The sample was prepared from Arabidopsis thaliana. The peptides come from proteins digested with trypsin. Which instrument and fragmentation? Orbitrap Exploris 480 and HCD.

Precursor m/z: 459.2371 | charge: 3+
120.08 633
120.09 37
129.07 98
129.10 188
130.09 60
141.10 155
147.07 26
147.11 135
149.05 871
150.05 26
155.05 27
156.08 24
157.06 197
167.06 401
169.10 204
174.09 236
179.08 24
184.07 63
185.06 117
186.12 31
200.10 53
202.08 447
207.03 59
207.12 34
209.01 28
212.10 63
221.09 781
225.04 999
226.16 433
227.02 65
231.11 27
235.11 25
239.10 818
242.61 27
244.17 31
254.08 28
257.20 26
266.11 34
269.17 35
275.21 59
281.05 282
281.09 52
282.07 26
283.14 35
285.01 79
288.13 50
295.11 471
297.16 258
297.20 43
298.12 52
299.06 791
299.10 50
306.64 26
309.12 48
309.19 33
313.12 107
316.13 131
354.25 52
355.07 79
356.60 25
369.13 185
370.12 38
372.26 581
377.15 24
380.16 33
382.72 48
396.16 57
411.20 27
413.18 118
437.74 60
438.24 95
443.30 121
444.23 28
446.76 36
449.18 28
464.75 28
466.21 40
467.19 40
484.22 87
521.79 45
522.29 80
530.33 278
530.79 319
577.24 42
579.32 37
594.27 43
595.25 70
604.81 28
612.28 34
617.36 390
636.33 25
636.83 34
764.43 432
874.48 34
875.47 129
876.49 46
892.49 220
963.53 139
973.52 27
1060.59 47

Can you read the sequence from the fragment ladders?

The 3+ precursor at m/z 459.2371 corresponds to a neutral mass of 1374.689 Da.

y series, read from the C-terminus, starting from water plus a proton (19.018):
y1 147.11: +128.09 = K
y2 275.21: +128.10 = K
y3 372.26: +97.05 = P
y4 443.30: +71.04 = A
y5 530.33: +87.03 = S
y6 617.36: +87.03 = S
y7 764.43: +147.07 = F
y8 892.49: +128.06 = Q
y9 963.53: +71.04 = A
y10 1060.59: +97.06 = P
Spacing between the final y ion and MH+: 315.11 = a mass that would fit E + W

Starting from a proton (1.007), the b series reads from the N-terminus:
b2 202.08: +201.07 = a mass that would fit N + S
b3 316.13: +114.05 = N
b4 413.18: +97.05 = P
b5 484.22: +71.04 = A
b6 612.28: +128.06 = Q

Sequence with mass gaps: <gap 201.07>NPAQFSSAPKK.

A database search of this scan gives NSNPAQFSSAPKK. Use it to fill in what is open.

NS accounts for the 201.07 gap (calc. 201.075).
Its calculated mass is 1374.689 Da, and the precursor gives 1374.689.

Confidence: 0.99
Matched peaks: F immonium = 120.08, y3 = 372.26, b2 = 202.08, y7 = 764.43, y6 = 617.36, y10++ = 530.79, y5 = 530.33, int PAQ = 297.16, a2 = 174.09, y8 = 892.49, y1-H2O = 129.10, y9 = 963.53, y1 = 147.11, b3 = 316.13, y8-NH3 = 875.47, y4 = 443.30, b4 = 413.18, b2-NH3 = 185.06, y8-NH3++ = 438.24, b5 = 484.22, y10-NH3++ = 522.29, b6-NH3 = 595.25, b2-H2O = 184.07, y1-NH3 = 130.09, y8-H2O++ = 437.74, y2 = 275.21, b4-NH3 = 396.16, b3-H2O = 298.12, y3-H2O = 354.25, b3-NH3 = 299.10, a3 = 288.13, y7++ = 382.72, y10 = 1060.59, y10-H2O++ = 521.79, int APK = 297.20, b6-H2O = 594.27, b5-H2O = 466.21, b5-NH3 = 467.19, y8++ = 446.76, int NPA = 283.14, b6 = 612.28, y8-H2O = 874.48, y6++ = 309.19, int PAQF = 444.23, int NPAQ = 411.20, y2-H2O = 257.20